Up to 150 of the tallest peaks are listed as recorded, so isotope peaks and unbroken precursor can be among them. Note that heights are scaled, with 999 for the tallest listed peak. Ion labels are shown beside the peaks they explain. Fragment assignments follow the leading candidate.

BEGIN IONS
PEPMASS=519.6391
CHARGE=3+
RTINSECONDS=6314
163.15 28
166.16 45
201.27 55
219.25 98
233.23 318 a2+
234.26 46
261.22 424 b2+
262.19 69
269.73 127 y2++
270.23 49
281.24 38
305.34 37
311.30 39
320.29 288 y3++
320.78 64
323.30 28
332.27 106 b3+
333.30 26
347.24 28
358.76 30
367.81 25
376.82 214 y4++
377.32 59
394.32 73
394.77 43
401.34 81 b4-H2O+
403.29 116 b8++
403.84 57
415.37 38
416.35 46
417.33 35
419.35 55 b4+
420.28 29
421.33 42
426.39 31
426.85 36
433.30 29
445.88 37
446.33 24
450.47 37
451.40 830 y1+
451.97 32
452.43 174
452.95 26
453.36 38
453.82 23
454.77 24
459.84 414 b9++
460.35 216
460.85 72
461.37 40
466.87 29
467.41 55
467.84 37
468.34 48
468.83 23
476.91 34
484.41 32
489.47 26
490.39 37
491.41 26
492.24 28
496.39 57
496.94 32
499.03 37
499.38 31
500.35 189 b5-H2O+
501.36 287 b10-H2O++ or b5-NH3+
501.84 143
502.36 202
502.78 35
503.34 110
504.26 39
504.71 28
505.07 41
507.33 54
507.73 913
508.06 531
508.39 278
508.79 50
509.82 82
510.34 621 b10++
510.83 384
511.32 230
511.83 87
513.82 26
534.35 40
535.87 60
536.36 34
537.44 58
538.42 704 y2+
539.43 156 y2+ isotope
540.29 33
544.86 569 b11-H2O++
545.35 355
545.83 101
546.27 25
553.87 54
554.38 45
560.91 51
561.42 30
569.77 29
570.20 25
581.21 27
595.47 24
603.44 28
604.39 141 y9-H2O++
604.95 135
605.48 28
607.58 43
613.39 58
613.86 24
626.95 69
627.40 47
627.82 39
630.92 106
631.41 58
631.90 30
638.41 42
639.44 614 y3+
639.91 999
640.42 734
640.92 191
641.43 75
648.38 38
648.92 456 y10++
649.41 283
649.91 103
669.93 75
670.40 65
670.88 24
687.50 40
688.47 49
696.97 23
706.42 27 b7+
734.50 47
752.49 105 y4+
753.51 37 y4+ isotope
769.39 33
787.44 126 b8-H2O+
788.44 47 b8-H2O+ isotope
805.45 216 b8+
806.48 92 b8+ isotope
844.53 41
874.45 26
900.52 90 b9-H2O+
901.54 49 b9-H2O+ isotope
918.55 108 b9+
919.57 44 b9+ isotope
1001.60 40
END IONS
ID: FLASVSTVLTSK[iTRAQ8plex] - near certain, 99%
PTMs: an iTRAQ 8-plex tag on K12; Elemental formula: C64[13C]7H121N16[15N]O21; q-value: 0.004; Order taken from the database: F1-L2, V5-T7

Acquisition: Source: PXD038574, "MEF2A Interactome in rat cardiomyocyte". This one is from Rattus norvegicus. Recorded for this sample: strain: Sprague Dawley; material: primary neonatal cardiomyocytes; treatment: anti-Flag immunoprecipitation; medium: DMEM/F12 with 10% fetal bovine serum; mixed conditions: 3 Flag-MEF2A transfected and 3 non-transfected control IPs. The proteins were cleaved with trypsin. Mass spectrometer: Orbitrap Fusion. Fragmentation method: CID. MS2 resolution: low (0.5 m/z tolerance).